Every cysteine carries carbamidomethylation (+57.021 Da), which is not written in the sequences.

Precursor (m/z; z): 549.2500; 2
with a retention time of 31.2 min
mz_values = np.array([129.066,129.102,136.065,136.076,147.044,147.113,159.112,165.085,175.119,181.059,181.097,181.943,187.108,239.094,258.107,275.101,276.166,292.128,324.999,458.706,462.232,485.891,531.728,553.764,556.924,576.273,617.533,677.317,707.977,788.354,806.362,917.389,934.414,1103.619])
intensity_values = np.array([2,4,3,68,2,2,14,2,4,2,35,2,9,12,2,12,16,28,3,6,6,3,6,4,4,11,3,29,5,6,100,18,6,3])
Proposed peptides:
1) YQETNGETR, high, 99%
Molecular formula: C44H68N14O19 | Source protein: Phosphoribosyl pyrophosphate synthase-associated protein 1 (PRPSAP1, Q14558) | Organism: Homo sapiens | Residues whose order the peaks leave open: G6-E7
Fragment ions:
m/z 175.119: y(1)
m/z 276.166: y(2)
m/z 462.232: y(4)
m/z 576.273: y(5)
m/z 677.317: y(6)
m/z 806.362: y(7)
m/z 934.414: y(8)
m/z 292.128: b(2)
m/z 788.354: y(7)-H2O
m/z 917.389: y(8)-NH3
m/z 458.706: y(8)-H2O++
m/z 275.101: b(2)-NH3
m/z 258.107: internal-QE
m/z 136.076: imm. Y

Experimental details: The sample under study is from Homo sapiens. The technique used to fragment the peptides was HCD.